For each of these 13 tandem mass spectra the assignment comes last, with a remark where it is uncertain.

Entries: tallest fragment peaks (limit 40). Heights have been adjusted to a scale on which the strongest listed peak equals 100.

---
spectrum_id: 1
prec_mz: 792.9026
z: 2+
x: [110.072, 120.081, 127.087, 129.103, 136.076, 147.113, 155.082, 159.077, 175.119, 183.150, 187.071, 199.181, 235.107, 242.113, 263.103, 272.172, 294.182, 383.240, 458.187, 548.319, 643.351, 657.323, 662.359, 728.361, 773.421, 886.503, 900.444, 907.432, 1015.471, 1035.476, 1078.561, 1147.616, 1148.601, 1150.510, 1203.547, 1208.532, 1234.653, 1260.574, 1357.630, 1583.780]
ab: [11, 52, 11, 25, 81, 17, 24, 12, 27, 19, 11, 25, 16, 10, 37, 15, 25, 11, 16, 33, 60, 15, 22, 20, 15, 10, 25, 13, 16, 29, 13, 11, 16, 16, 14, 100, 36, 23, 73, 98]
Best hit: ILPGSTDTAASFEFK with an M+1 precursor [very high]
Theoretical neutral mass: 1582.7879 Da
Bond coverage: 9 of 14
Fragment assignments:
| m/z | ion |
|---|---|
| 147.113 | y1 |
| 294.182 | y2 |
| 657.323 | y5 |
| 728.361 | y6 |
| 900.444 | y8 |
| 1015.471 | y9 |
| 1203.547 | y11 |
| 1260.574 | y12 |
| 1357.630 | y13 |
| 129.103 | y1-H2O |
| 199.181 | a2 |
| 242.113 | internal PGS |
| 458.187 | internal PGSTD |
| 120.081 | immonium F |

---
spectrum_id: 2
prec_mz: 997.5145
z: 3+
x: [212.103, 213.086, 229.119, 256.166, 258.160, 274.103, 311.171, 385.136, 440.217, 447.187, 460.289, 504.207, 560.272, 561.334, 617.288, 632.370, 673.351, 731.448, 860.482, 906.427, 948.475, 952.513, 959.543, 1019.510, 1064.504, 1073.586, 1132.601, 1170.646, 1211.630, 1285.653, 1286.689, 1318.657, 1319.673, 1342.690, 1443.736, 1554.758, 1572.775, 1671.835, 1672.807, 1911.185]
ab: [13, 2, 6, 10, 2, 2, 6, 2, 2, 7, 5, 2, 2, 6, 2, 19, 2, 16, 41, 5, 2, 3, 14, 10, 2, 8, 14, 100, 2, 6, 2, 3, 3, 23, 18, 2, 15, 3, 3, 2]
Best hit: ALAFGPYADLLWVETGDPNVEVATTLAR with an M+1 precursor [very high]
Theoretical neutral mass: 2988.5233 Da
Bond coverage: 17 of 27
Fragment assignments:
| m/z | ion |
|---|---|
| 460.289 | y4 |
| 561.334 | y5 |
| 632.370 | y6 |
| 731.448 | y7 |
| 860.482 | y8 |
| 959.543 | y9 |
| 1073.586 | y10 |
| 1170.646 | y11 |
| 1285.653 | y12 |
| 1342.690 | y13 |
| 1443.736 | y14 |
| 1572.775 | y15 |
| 1671.835 | y16 |
| 256.166 | b3 |
| 906.427 | b9 |
| 1019.510 | b10 |
| 1132.601 | b11 |
| 1554.758 | y15-H2O |
| 212.103 | internal PN |
| 213.086 | internal DP |
| 229.119 | internal DL |
| 274.103 | internal TGD |
| 311.171 | internal PNV |
| 447.187 | internal PYAD |
| 560.272 | internal PYADL |
| 673.351 | internal PYADLL |

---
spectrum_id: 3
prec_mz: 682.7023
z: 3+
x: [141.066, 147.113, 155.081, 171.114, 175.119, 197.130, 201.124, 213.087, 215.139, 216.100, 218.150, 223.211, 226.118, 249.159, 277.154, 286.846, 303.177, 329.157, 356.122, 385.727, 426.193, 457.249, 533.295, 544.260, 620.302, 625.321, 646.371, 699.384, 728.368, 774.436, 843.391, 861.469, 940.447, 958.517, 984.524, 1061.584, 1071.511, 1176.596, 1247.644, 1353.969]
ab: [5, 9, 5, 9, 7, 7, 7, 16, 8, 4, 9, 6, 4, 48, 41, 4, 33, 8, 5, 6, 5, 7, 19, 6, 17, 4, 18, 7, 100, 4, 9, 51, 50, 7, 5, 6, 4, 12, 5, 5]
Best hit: RGDKIEVADSISQISDLAK with an M+1 precursor [very high]
Theoretical neutral mass: 2044.0800 Da
Bond coverage: 12 of 18
Fragment assignments:
| m/z | ion |
|---|---|
| 147.113 | y1 |
| 218.150 | y2 |
| 533.295 | y5 |
| 646.371 | y6 |
| 774.436 | y7 |
| 861.469 | y8 |
| 1061.584 | y10 |
| 1176.596 | y11 |
| 1247.644 | y12 |
| 329.157 | b3 |
| 457.249 | b4 |
| 699.384 | b6 |
| 984.524 | b9 |
| 201.124 | y2-NH3 |
| 277.154 | b5-NH3(2+) |

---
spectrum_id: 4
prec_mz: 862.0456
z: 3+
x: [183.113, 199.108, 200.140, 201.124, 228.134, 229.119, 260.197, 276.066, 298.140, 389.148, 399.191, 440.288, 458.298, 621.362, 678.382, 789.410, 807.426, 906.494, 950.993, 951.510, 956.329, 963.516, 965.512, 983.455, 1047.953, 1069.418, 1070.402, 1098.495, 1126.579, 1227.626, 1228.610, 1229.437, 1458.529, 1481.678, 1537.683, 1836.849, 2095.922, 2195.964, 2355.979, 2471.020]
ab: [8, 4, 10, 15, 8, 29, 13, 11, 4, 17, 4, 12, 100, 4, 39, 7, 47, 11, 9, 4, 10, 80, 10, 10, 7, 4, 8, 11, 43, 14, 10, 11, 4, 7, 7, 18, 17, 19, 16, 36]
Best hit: IDC(+57.02)TEEADLC(+57.02)QTYGVEGYPTLK + a sodium ion in place of a proton (+21.982 Da) (site open) [high]
Fragment assignments:
| m/z | ion |
|---|---|
| 260.197 | y2 |
| 458.298 | y4 |
| 621.362 | y5 |
| 678.382 | y6 |
| 807.426 | y7 |
| 906.494 | y8 |
| 963.516 | y9 |
| 1126.579 | y10 |
| 1227.626 | y11 |
| 1836.849 | y16 |
| 983.455 | y17(2+) |
| 2195.964 | y19 |
| 1098.495 | y19(2+) |
| 2471.020 | y21 |
| 229.119 | b2 |
| 389.148 | b3 |
| 956.329 | b8 |
| 1069.418 | b9 |
| 1229.437 | b10 |
| 440.288 | y4-H2O |
| 789.410 | y7-H2O |
| 201.124 | a2 |
| 199.108 | internal PT |
| 276.066 | internal DC(+57.02) |

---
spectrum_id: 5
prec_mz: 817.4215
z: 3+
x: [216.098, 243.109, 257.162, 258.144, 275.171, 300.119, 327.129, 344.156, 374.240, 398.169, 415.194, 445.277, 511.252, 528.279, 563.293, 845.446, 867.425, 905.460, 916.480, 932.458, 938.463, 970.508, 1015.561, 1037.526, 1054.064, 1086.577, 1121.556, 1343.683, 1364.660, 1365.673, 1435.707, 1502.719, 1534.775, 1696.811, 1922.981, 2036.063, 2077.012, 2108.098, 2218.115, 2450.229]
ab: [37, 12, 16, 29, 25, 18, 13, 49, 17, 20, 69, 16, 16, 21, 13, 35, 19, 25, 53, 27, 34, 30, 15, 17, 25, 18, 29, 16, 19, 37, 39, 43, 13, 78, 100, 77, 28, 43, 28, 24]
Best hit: TNQAILIGHHGEAAVAGNASAAVQK, carrying a sodium ion in place of a proton (+21.982 Da) at an undetermined site [high]
Fragment assignments:
| m/z | ion |
|---|---|
| 275.171 | y2 |
| 374.240 | y3 |
| 445.277 | y4 |
| 845.446 | y9 |
| 916.480 | y10 |
| 1015.561 | y11 |
| 1365.673 | y15 |
| 1502.719 | y16 |
| 1696.811 | y18 |
| 905.460 | y19(2+) |
| 1922.981 | y20 |
| 2036.063 | y21 |
| 1054.064 | y22(2+) |
| 216.098 | b2 |
| 344.156 | b3 |
| 415.194 | b4 |
| 528.279 | b5 |
| 1364.660 | b13 |
| 1435.707 | b14 |
| 1534.775 | b15 |
| 2077.012 | b22 |
| 257.162 | y2-H2O |
| 258.144 | y2-NH3 |
| 2218.115 | y23-NH3 |
| 327.129 | b3-NH3 |
| 398.169 | b4-NH3 |
| 511.252 | b5-NH3 |
| 563.293 | b11-NH3(2+) |
| 243.109 | internal NQ |

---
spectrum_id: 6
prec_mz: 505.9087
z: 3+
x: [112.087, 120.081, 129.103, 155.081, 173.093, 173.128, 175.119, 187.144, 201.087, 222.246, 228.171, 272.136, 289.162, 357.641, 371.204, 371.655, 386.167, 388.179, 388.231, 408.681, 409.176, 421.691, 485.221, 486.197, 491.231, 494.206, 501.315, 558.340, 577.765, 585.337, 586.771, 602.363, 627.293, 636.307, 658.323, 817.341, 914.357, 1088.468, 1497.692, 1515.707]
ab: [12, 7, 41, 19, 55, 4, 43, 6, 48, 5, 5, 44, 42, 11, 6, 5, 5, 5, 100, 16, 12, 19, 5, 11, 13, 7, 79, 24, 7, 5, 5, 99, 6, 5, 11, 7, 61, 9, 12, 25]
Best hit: AEVKFEGDTLVNR with a calcium ion in place of two protons (+37.947 Da); the site is not settled [high]
Fragment assignments:
| m/z | ion |
|---|---|
| 175.119 | y1 |
| 289.162 | y2 |
| 388.231 | y3 |
| 501.315 | y4 |
| 602.363 | y5 |
| 1088.468 | y9 |
| 658.323 | y11(2+) |
| 201.087 | b2 |
| 371.655 | b6(2+) |
| 914.357 | b8 |
| 272.136 | y2-NH3 |
| 371.204 | y3-NH3 |
| 585.337 | y5-NH3 |
| 173.093 | a2 |
| 1515.707 | precursor |
| 228.171 | internal VK |
| 112.087 | immonium R-NH3 |
| 120.081 | immonium F |

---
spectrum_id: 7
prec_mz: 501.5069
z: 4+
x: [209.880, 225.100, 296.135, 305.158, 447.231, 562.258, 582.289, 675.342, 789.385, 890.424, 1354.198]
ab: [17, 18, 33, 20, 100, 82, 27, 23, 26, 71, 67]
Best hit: LQASHITAPGHTNLN(+0.98)SQGR [high]
Theoretical neutral mass: 2001.9980 Da
Bond coverage: 5 of 18
Fragment assignments:
| m/z | ion |
|---|---|
| 447.231 | y4 |
| 562.258 | y5 |
| 675.342 | y6 |
| 789.385 | y7 |
| 890.424 | y8 |
| 225.100 | internal SH |
| 296.135 | internal ASH |

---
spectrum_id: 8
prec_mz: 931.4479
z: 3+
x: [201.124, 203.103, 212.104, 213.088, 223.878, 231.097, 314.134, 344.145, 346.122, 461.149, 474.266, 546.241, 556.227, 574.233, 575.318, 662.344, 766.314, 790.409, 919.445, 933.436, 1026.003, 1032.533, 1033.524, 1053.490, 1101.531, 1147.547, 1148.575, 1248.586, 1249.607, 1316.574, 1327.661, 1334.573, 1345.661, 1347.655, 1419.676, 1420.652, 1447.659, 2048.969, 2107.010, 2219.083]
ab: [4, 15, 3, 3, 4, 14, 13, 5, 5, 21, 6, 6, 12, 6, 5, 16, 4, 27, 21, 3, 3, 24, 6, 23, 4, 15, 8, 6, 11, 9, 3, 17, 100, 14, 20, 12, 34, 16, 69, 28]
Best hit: no reliable match

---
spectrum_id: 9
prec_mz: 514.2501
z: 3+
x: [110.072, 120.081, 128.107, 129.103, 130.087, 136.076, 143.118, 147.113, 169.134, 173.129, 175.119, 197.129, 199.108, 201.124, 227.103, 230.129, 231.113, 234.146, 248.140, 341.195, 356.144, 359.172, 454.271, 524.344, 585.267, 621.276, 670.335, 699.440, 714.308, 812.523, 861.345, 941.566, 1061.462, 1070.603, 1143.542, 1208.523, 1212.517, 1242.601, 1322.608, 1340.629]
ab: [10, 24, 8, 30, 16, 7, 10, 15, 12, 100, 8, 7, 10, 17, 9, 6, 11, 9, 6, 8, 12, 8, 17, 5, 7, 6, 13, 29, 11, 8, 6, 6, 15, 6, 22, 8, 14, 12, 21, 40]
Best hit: SIVGAHSIEEFVSK with a calcium ion in place of two protons (+37.947 Da) (unlocalised) [low]
Fragment assignments:
| m/z | ion |
|---|---|
| 147.113 | y1 |
| 234.146 | y2 |
| 621.276 | y11(2+) |
| 1340.629 | y12 |
| 201.124 | b2 |
| 1061.462 | b10 |
| 1208.523 | b11 |
| 129.103 | y1-H2O |
| 130.087 | y1-NH3 |
| 1322.608 | y12-H2O |
| 173.129 | a2 |
| 110.072 | immonium H |
| 120.081 | immonium F |

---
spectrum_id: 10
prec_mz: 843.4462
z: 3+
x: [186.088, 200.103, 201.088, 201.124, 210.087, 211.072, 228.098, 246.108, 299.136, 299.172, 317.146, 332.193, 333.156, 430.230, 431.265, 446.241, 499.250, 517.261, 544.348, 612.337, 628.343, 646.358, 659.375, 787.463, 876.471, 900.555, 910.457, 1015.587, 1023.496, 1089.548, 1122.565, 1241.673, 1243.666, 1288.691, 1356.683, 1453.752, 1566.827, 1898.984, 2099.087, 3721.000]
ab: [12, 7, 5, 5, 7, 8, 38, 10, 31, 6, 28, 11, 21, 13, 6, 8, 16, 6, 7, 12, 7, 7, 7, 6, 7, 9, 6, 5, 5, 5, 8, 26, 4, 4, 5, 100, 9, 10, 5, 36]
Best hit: (+57.02)-STAISLFGQLPDPEDIKDIVGQK [moderate]
Fragment assignments:
| m/z | ion |
|---|---|
| 332.193 | y3 |
| 431.265 | y4 |
| 544.348 | y5 |
| 659.375 | y6 |
| 787.463 | y7 |
| 900.555 | y8 |
| 1015.587 | y9 |
| 1241.673 | y11 |
| 1356.683 | y12 |
| 1453.752 | y13 |
| 1566.827 | y14 |
| 876.471 | y16(2+) |
| 1898.984 | y17 |
| 2099.087 | y19 |
| 246.108 | b2 |
| 317.146 | b3 |
| 430.230 | b4 |
| 517.261 | b5 |
| 228.098 | b2-H2O |
| 299.136 | b3-H2O |
| 499.250 | b5-H2O |
| 612.337 | b6-H2O |
| 186.088 | internal GQ |
| 201.124 | internal IS |
| 299.172 | internal GQL |
| 333.156 | internal FGQ |
| 446.241 | internal LFGQ |

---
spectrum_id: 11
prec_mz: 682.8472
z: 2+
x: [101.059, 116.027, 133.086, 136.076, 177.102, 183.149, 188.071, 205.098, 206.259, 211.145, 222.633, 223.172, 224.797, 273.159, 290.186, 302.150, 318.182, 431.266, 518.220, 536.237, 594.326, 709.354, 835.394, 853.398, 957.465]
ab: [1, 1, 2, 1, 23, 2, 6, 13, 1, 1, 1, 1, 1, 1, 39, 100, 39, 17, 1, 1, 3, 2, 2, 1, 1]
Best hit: (+57.02)-FLLYDGSPLPW [moderate]
Fragment assignments:
| m/z | ion |
|---|---|
| 302.150 | y2 |
| 205.098 | b1 |
| 318.182 | b2 |
| 431.266 | b3 |
| 594.326 | b4 |
| 709.354 | b5 |
| 853.398 | b7 |
| 835.394 | b7-H2O |
| 177.102 | a1 |
| 290.186 | a2 |
| 183.149 | internal PL-CO |
| 211.145 | internal PL |
| 136.076 | immonium Y |

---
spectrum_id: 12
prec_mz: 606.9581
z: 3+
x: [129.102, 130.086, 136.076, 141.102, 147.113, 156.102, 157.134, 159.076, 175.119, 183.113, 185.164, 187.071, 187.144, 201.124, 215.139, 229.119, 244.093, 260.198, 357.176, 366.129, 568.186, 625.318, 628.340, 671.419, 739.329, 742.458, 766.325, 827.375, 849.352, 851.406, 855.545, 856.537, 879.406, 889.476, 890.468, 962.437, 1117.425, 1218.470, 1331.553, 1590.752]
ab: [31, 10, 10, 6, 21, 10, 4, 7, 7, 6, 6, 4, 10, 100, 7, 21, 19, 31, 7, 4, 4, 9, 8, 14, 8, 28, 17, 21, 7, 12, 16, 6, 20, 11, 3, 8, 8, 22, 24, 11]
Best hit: DILTGDELISDSYDLK with a sodium ion in place of a proton (+21.982 Da) (unlocalised) [high]
Fragment assignments:
| m/z | ion |
|---|---|
| 147.113 | y1 |
| 260.198 | y2 |
| 625.318 | y5 |
| 827.375 | y7 |
| 739.329 | y13(2+) |
| 1590.752 | y14 |
| 229.119 | b2 |
| 766.325 | b7 |
| 879.406 | b8 |
| 129.102 | y1-H2O |
| 130.086 | y1-NH3 |
| 201.124 | a2 |
| 851.406 | a8 |
| 159.076 | internal TG |
| 187.144 | internal LT-CO |
| 215.139 | internal LT |
| 366.129 | internal DSY |
| 136.076 | immonium Y |

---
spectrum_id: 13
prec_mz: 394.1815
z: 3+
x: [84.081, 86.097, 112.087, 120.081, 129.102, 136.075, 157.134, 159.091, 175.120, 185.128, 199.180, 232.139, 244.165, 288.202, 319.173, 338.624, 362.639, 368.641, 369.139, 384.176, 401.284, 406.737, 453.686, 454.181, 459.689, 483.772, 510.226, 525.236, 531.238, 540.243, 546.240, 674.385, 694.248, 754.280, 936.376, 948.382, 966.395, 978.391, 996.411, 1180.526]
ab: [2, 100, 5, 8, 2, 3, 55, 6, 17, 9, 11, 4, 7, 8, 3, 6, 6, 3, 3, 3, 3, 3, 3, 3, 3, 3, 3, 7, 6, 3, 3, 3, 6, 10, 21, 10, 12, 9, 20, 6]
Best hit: none found

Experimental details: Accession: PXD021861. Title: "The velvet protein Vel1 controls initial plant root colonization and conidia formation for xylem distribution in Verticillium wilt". Species of origin: Verticillium dahliae JR2. The digest was prepared with trypsin. Which instrument? Q Exactive HF. The software merged each recognised isotope cluster into one peak at charge 1.